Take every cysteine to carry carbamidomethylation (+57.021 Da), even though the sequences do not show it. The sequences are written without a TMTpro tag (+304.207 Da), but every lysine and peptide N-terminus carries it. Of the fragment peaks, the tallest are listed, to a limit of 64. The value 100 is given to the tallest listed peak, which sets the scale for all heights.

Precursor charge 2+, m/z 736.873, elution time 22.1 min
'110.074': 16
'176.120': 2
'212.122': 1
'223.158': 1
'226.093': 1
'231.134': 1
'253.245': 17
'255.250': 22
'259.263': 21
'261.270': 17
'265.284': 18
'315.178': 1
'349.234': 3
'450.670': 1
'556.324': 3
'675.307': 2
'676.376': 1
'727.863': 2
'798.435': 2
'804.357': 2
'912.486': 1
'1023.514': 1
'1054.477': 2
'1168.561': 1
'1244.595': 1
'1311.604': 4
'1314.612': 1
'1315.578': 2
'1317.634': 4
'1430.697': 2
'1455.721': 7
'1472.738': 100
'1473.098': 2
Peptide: NHIENQEER - high
PTMs: only the fixed ones | Elemental formula: C54[13C]7H98N18[15N]2O22
Fragment assignments:
'110.074': 16 immonium H
'176.120': 2 unknown
'212.122': 1 unknown
'223.158': 1 unknown
'226.093': 1 unknown
'231.134': 1 unknown
'253.245': 17 unknown
'255.250': 22 unknown
'259.263': 21 unknown
'261.270': 17 unknown
'265.284': 18 unknown
'315.178': 1 unknown
'349.234': 3 unknown
'450.670': 1 unknown
'556.324': 3 b(2)
'675.307': 2 y(5)
'676.376': 1 unknown
'727.863': 2 precursor-H2O++
'798.435': 2 b(4)
'804.357': 2 y(6)
'912.486': 1 b(5)
'1023.514': 1 b(6)-NH3
'1054.477': 2 y(8)
'1168.561': 1 unknown
'1244.595': 1 unknown
'1311.604': 4 unknown
'1314.612': 1 unknown
'1315.578': 2 unknown
'1317.634': 4 unknown
'1430.697': 2 unknown
'1455.721': 7 unknown
'1472.738': 100 precursor
'1473.098': 2 unknown

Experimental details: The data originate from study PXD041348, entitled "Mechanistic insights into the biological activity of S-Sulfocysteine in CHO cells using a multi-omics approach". Derived from Cricetulus griseus. Enzyme used for proteolysis: trypsin. The instrument used was timsTOF Pro.